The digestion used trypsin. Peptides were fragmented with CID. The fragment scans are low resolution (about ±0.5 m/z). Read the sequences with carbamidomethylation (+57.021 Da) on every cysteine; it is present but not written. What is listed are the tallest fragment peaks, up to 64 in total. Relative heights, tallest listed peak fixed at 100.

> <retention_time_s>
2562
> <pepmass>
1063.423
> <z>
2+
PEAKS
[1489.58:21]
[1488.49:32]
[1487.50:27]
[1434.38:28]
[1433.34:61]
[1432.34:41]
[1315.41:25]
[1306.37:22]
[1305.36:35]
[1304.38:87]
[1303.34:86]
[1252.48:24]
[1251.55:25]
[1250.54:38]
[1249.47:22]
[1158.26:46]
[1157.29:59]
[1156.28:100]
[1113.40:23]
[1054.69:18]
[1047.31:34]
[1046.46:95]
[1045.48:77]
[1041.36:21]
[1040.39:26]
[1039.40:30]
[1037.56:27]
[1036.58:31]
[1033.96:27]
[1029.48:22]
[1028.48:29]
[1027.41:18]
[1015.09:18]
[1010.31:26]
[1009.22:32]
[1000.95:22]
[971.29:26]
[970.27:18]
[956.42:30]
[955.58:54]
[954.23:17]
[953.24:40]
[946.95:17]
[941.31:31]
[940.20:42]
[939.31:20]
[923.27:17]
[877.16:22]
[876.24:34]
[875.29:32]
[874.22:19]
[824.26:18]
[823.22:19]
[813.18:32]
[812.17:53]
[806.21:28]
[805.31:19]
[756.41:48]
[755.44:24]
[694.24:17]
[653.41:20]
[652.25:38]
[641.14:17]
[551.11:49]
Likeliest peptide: SEYNSLEFSEQCTN(+0.98)CEK (prob. 95%)
Calculated monoisotopic mass: 2124.8252 Da; Matched intensity: 37%; Cleavages seen: 7 of 16; Measured neutral mass: 2124.831 Da; Order not fixed by the main ion series: S1-E2, Y3-L6, S9-E10, C12-T13, N14-K17
Ions assigned:
551.11,y4
652.25,y5 or y10²⁺
694.24,b6
805.31,b7-H2O
806.21,b7-NH3
812.17,y6
813.18,y6+i
823.22,b7
923.27,y7-NH3
940.20,y7
941.31,y7+i
955.58,y15²⁺
970.27,b8
1156.28,y9
1157.29,y9+i
1303.34,y10
1304.38,y10+i
1432.34,y11